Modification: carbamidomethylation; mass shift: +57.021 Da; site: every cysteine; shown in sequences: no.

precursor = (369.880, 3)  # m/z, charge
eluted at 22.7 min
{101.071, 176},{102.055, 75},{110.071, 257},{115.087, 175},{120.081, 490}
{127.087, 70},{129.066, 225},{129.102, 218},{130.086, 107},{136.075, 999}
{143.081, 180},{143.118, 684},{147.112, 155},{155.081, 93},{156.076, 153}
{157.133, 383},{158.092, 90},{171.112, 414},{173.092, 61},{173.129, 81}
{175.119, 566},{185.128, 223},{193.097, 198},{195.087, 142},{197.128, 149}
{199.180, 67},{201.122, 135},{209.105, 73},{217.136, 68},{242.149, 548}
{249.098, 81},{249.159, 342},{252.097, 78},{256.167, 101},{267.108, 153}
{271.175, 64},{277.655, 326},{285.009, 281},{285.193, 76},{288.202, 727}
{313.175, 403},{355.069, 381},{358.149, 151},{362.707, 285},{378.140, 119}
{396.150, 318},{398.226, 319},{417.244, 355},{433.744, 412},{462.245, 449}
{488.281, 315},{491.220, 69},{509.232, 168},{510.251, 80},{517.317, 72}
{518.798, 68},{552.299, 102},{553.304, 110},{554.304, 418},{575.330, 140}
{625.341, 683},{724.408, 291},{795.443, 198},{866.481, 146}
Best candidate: AGLAAVAHEIR 0.99
Monoisotopic mass: 1106.6196 Da | Matched intensity: 59% | Bonds covered: 10 of 10 | Observed mass: 1106.618 Da
Peak annotations:
  288.202 y2
  143.118 internal-GL-CO
  625.341 y5
  175.119 y1
  242.149 b3
  554.304 y4
  171.112 internal-GL
  433.744 y8^2
  313.175 y5^2
  157.133 internal-LA-CO
  417.244 y3
  277.655 y4^2
  398.226 y7^2
  724.408 y6
  362.707 y6^2
  110.071 imm. H
  129.066 b2
  185.128 internal-LA
  795.443 y7
  143.081 internal-AA
  101.071 a2
  115.087 internal-AA-CO
  267.108 internal-HE
  866.481 y8
  256.167 internal-LAA
  158.092 y1-NH3
  249.098 internal-HE-H2O
  102.055 imm. E
  209.105 internal-AH
  518.798 y10^2
  271.175 y2-NH3

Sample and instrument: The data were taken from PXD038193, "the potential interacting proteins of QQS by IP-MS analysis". Species: Arabidopsis thaliana. Recorded for this sample: material: anthers; time: flower stage 12-15; genotype: wild type; extract: anti-FLAG immunoprecipitation. Cleavage enzyme: trypsin. Acquisition: HCD on LTQ.